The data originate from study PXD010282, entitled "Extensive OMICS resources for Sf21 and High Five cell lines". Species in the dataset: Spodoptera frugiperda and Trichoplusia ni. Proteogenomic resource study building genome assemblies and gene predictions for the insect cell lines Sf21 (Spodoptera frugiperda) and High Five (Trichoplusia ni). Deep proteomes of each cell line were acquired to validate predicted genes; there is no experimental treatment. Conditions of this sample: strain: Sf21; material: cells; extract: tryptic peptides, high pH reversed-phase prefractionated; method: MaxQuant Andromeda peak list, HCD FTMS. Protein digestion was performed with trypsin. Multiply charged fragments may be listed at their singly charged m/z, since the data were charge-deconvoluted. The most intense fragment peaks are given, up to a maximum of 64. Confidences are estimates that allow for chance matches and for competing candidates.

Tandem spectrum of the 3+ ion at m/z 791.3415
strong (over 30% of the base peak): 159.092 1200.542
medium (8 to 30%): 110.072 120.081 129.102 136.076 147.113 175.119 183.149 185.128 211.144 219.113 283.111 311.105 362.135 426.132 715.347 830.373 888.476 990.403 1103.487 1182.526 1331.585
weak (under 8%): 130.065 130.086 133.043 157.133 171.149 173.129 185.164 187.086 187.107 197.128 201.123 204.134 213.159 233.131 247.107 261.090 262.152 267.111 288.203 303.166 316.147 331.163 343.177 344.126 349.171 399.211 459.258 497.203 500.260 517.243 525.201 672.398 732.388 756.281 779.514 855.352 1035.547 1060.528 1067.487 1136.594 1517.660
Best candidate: M(+15.99)YDVSSGVWMPLC(+57.02)DTNTHSR 99%
PTMs: oxidation on M1 and carbamidomethylation on C13 | Elemental formula: C99H150N28O34S3 | Monoisotopic mass: 2371.0031 Da | Intensity explained: 70% | Observed mass: 2371.003 Da
Marked peaks: 110.072 imm. H, 133.043 imm. C(cam), 136.076 imm. Y, 159.092 imm. W, 175.119 y(1), 183.149 int(PL-CO), 187.107 int(VS), 211.144 int(PL), 247.107 b(2)-CH4SO, 262.152 y(2), 283.111 a(2), 311.105 b(2), 331.163 int(VSSG), 343.177 int(GVW), 349.171 y(6)-H2O^2, 362.135 b(3)-CH4SO, 399.211 y(3), 426.132 b(3), 497.203 a(4), 500.260 y(4), 525.201 b(4), 715.347 y(6), 756.281 b(7), 830.373 y(7), 855.352 b(8), 990.403 y(8), 1103.487 y(9), 1182.526 y(10)-H2O, 1200.542 y(10), 1331.585 y(11), 1517.660 y(12)